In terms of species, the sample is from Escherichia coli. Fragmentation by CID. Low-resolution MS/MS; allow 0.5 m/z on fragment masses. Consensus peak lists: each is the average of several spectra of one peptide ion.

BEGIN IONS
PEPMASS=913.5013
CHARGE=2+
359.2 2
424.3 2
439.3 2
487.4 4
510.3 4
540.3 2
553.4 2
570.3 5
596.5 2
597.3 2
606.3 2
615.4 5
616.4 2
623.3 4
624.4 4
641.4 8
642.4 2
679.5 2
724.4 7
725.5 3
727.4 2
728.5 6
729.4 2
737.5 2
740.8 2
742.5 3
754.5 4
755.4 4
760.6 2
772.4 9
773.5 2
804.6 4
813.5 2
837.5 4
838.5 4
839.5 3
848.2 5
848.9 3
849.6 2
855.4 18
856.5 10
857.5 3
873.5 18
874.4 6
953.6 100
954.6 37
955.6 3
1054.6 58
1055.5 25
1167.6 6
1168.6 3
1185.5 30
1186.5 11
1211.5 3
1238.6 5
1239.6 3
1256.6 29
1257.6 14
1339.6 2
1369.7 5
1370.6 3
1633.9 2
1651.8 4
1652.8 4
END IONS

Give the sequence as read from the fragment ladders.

The uncharged mass of the precursor at m/z 913.5013 (2+) is 1824.988 Da.

y series, C-terminal end first, starting from the mass of water plus a proton (19.018):
y 359.2: +340.2 = a gap that this step does not resolve
y 487.4: +128.2 = K/Q
y 615.4: +128.0 = K/Q
y 728.5: +113.1 = L/I
y 856.5: +128.0 = K/Q
y 953.6: +97.1 = P
y 1054.6: +101.0 = T
y 1185.5: +130.9 = M
y 1256.6: +71.1 = A
y 1369.7: +113.1 = L/I
The last y ion falls 456.3 short of MH+, which corresponds to a gap that this step does not resolve

b series, read from the N-terminus, starting from a proton (1.007):
b 570.3: +569.3 = a gap that this step does not resolve
b 641.4: +71.1 = A
b 772.4: +131.0 = M
b 873.5: +101.1 = T
b 1211.5: +338.0 = a gap that this step does not resolve
b 1339.6: +128.1 = K/Q
b 1651.8: +312.2 = maybe R + R
Delta (MH+ - H2O - last b): 156.2 = R

Across the two ladders, b 1651.8 to the complement of y 359.2: 184.0 = possibly A + L/I, or P + S (order not shown)

Sequence with mass gaps: [456.3 Da]LAMTP(K/Q)L(K/Q)(K/Q)[184.0 Da]R. I and L are not distinguished.

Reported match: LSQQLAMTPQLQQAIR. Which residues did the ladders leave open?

LSQQ accounts for the 456.3 gap (calc. 456.233).
AI accounts for the 184.0 gap (calc. 184.121).
Its calculated mass is 1824.988 Da, and the precursor gives 1824.988.

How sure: 99%
Assignments: 359.2 (y3); 487.4 (y4); 615.4 (y5); 728.5 (y6); 856.5 (y7); 953.6 (y8); 1054.6 (y9); 1185.5 (y10); 1256.6 (y11); 1369.7 (y12); 570.3 (b5); 641.4 (b6); 772.4 (b7); 873.5 (b8); 1211.5 (b11); 1339.6 (b12); 1651.8 (b15); 838.5 (y7-H2O); 1167.6 (y10-H2O); 1238.6 (y11-H2O); 439.3 (b4-H2O); 553.4 (b5-NH3); 623.3 (b6-H2O); 754.5 (b7-H2O); 855.4 (b8-H2O); 1633.9 (b15-H2O); 616.4 (y5 iso1); 642.4 (b6 iso1); 729.4 (y6 iso1); 773.5 (b7 iso1); 857.5 (y7 iso1); 874.4 (b8 iso1); 954.6 (y8 iso1); 1055.5 (y9 iso1); 1186.5 (y10 iso1); 1257.6 (y11 iso1); 1370.6 (y12 iso1); 1652.8 (b15 iso1)